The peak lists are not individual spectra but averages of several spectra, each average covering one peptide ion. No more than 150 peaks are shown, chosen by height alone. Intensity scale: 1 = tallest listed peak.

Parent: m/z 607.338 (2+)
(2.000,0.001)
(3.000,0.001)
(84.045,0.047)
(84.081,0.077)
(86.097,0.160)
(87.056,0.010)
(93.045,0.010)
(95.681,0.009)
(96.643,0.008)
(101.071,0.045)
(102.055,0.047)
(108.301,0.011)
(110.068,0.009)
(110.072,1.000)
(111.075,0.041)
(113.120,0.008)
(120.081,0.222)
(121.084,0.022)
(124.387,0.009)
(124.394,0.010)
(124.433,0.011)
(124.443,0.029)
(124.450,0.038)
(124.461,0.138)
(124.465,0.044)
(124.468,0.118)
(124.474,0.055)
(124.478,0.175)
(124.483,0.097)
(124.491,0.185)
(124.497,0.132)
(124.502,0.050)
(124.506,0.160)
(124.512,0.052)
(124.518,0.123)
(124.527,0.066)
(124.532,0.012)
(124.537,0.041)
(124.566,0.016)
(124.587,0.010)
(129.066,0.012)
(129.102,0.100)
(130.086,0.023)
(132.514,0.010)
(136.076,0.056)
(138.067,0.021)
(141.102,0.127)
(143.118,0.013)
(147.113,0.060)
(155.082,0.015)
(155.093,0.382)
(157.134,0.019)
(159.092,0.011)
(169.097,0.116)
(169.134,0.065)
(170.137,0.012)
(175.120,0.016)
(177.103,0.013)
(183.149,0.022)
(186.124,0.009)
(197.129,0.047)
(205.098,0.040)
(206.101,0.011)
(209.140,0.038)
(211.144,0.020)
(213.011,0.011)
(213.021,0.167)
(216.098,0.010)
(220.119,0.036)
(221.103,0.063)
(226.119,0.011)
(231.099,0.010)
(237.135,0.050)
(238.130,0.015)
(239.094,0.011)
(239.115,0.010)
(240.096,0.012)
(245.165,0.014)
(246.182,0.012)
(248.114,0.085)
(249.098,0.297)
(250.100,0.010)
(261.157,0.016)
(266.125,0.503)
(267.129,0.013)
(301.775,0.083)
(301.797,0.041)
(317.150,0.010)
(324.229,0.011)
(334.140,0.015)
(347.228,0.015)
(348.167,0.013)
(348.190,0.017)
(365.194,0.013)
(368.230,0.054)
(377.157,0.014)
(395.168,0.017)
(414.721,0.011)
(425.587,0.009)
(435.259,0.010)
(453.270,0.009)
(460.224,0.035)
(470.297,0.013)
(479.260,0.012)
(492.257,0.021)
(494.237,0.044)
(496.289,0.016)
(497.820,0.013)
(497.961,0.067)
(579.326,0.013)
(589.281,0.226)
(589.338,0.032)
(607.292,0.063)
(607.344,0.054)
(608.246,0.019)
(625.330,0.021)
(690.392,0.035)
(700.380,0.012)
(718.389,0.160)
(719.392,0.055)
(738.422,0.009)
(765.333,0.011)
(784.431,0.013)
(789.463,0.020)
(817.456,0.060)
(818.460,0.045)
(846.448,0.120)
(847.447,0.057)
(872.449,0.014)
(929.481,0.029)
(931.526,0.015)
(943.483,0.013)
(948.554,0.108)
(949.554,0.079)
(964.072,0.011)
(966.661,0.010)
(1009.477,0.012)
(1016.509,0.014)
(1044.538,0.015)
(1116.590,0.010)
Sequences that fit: {"HQPLLEQHVL": "high, 99%"}
Modified residues: none
Matched intensity: 42%
From protein: Methylglyoxal synthase (mgsA, P0A731)
Protein positions: 33-42
Annotation: 84.045 -> imm E-H2O | 86.097 -> imm L/I | 101.071 -> imm Q | 102.055 -> imm E | 110.072 -> imm H | 111.075 -> imm H isotope | 238.130 -> a2 | 248.114 -> b2-H2O | 249.098 -> b2-NH3 | 250.100 -> b2-NH3 isotope | 266.125 -> b2 | 267.129 -> b2 isotope | 324.229 -> int(PLL) | 365.194 -> int(QHV) | 368.230 -> y3 | 377.157 -> int(EQH-H2O) | 395.168 -> int(EQH) | 414.721 -> b7-H2O++ | 453.270 -> int(PLLE) | 479.260 -> y4-NH3 | 492.257 -> b8++ | 494.237 -> int(EQHV) | 496.289 -> y4 | 607.344 -> prec++ | 625.330 -> y5 | 690.392 -> a6 | 700.380 -> b6-H2O | 718.389 -> b6 | 719.392 -> b6 isotope | 738.422 -> y6 | 818.460 -> a7 | 846.448 -> b7 | 847.447 -> b7 isotope | 931.526 -> y8-NH3 | 948.554 -> y8 | 949.554 -> y8 isotope

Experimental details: Species: Escherichia coli. Fragmentation used: HCD.